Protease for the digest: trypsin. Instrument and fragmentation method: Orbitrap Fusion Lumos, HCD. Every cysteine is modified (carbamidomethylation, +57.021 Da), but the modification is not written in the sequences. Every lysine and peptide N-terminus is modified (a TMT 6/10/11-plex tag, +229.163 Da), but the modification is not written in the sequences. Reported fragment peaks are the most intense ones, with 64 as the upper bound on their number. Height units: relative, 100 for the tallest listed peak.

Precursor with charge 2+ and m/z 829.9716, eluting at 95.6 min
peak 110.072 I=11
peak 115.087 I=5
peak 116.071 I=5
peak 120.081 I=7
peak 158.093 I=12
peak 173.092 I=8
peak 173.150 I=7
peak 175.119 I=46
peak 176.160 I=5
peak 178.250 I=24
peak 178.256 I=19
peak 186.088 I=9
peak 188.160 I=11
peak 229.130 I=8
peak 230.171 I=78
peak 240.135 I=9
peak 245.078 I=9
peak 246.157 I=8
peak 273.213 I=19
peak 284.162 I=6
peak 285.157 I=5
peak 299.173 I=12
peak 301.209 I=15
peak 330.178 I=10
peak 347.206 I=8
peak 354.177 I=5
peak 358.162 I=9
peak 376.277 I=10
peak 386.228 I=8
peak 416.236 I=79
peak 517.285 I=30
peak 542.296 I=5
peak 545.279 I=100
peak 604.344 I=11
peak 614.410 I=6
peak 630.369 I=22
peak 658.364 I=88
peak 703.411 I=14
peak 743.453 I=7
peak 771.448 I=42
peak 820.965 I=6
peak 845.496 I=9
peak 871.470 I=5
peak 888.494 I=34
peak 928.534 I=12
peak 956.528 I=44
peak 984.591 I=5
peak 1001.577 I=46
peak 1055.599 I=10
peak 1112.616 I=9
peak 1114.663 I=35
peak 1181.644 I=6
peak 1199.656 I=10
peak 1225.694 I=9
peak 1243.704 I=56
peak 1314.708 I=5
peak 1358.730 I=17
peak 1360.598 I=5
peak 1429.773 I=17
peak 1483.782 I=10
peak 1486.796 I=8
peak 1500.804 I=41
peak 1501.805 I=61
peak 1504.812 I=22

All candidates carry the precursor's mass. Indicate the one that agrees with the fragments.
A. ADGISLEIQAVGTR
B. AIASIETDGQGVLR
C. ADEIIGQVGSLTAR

Chosen: C (ADEIIGQVGSLTAR).

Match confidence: 99%
Peak labels:
ion	m/z
b3	545.279
b4	658.364
b2	416.236
intact tag	230.171
y12	1243.704
y10	1001.577
y1	175.119
b7	956.528
b5	771.448
y11	1114.663
y9	888.494
a3	517.285
a4	630.369
a1	273.213
y13	1358.730
b1	301.209
y7	703.411
IGQ internal	299.173
y1-NH3	158.093
a7	928.534
y6	604.344
b8	1055.599
y3-NH3	330.178
b10	1199.656
y12-H2O	1225.694
DEI internal	358.162
b9	1112.616
DE internal	245.078
GQ internal	186.088
TA internal	173.092
y2	246.157
y3	347.206
y2-NH3	229.130
a5	743.453
b10-H2O	1181.644
precursor-H2O 2+	820.965
GQV internal	285.157
y9-NH3	871.470